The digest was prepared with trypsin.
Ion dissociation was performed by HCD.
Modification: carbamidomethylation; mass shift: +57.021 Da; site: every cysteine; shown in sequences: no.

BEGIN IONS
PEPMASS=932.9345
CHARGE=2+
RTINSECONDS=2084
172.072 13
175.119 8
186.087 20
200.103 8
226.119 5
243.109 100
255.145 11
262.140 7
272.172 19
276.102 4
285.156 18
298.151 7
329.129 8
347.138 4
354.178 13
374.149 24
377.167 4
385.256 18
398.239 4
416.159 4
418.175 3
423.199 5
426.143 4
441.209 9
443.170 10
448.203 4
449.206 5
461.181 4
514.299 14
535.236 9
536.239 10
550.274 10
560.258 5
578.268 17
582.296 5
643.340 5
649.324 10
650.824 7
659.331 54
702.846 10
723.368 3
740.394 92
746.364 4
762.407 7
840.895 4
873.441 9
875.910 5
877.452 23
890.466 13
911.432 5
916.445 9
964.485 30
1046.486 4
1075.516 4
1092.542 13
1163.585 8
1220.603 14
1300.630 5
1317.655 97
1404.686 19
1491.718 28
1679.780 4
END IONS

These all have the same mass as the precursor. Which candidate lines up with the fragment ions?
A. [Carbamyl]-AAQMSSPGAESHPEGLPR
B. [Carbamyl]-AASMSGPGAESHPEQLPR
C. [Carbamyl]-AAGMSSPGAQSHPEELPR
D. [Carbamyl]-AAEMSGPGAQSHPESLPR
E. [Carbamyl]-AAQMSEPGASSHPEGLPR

Answer: C
Matched fragment ions of the b and y series: 7 for A, 12 for B, 24 for C, 6 for D and 6 for E.

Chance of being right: 0.99
Fragment assignments:
- y1, 175.119
- y2, 272.172
- y3, 385.256
- y4, 514.299
- y5, 643.340
- y6, 740.394
- y7, 877.452
- y8, 964.485
- y9, 1092.542
- y10, 1163.585
- y10^2, 582.296
- y11, 1220.603
- y12, 1317.655
- y12^2, 659.331
- y13, 1404.686
- y13^2, 702.846
- y14, 1491.718
- y14^2, 746.364
- y16, 1679.780
- y17^2, 875.910
- b2, 186.087
- b3, 243.109
- b4, 374.149
- b5, 461.181
- y2-17, 255.145
- y6-17, 723.368
- y9-17, 1075.516
- y12-17, 1300.630
- y12-17^2, 650.824
- b5-18, 443.170
- int. AQ, 200.103
- int. PGA, 226.119
- int. GMS, 276.102
- int. AGMS, 347.138
- int. PGAQ, 354.178
- int. PGAQS, 441.209
- int. PGAQSH, 578.268